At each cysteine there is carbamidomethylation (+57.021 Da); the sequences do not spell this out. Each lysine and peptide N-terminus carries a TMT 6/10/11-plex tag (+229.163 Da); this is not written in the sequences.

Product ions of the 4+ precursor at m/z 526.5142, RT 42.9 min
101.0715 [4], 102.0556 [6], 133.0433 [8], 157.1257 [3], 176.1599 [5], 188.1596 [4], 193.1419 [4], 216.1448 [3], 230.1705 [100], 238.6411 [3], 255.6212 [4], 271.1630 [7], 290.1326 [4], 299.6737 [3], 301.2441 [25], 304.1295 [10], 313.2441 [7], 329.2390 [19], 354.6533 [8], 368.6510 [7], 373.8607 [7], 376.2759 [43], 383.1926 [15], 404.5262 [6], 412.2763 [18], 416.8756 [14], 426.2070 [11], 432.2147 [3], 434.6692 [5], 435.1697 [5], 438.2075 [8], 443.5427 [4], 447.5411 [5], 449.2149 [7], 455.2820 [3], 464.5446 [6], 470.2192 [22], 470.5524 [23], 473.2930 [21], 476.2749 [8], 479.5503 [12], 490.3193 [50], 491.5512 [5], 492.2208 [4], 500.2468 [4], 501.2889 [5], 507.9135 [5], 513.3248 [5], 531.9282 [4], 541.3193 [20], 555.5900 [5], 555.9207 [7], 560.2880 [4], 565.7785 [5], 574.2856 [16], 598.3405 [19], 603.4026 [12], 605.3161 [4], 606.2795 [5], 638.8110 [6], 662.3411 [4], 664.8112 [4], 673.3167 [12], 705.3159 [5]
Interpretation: VM[+15.9949]EGLQVGNECLNK + a calcium ion in place of two protons (+37.947 Da) (site open) (highly likely)
Neutral mass: 2102.028 Da
Fragment assignments: 101.07 imm Q, 102.06 imm E, 133.04 imm C(cam), 230.17 tag ion, 301.24 a1, 329.24 b1, 376.28 y1, 412.28 b2-CH4SO, 473.29 y2-NH3, 476.27 b2, 490.32 y2, 541.32 b3-CH4SO, 598.34 b4-CH4SO, 603.40 y3, 605.32 b3, 662.34 b4, 664.81 y9²⁺

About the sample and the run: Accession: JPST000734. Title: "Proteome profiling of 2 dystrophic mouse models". Origin (species): Mus musculus. Protein digestion was performed with trypsin. Spectra from Q Exactive, fragmentation method HCD.